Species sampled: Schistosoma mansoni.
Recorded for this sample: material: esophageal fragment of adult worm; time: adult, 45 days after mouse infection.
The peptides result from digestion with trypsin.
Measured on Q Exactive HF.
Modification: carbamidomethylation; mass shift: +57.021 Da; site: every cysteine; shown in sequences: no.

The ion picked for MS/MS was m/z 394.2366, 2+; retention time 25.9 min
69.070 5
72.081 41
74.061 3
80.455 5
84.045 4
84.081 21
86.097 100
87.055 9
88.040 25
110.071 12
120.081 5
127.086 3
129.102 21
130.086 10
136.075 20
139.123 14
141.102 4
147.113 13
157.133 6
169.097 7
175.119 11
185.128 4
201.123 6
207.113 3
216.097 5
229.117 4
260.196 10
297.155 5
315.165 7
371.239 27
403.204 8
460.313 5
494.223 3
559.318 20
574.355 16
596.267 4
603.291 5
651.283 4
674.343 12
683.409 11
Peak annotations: {"147.113": "y1", "260.196": "y2", "460.313": "y4", "574.355": "y5", "129.102": "y1-H2O", "130.086": "y1-NH3", "87.055": "a1", "201.123": "int(TV)", "216.097": "int(NT)", "297.155": "int(VNT-H2O)", "315.165": "int(VNT)", "72.081": "imm(V)", "74.061": "imm(T)", "84.081": "imm(K-NH3)", "86.097": "imm(L/I)"}
Potential peptides: {"NVNTVLK": 0.95}
Precursor error: -1.7 ppm
Share of listed intensity explained: 55%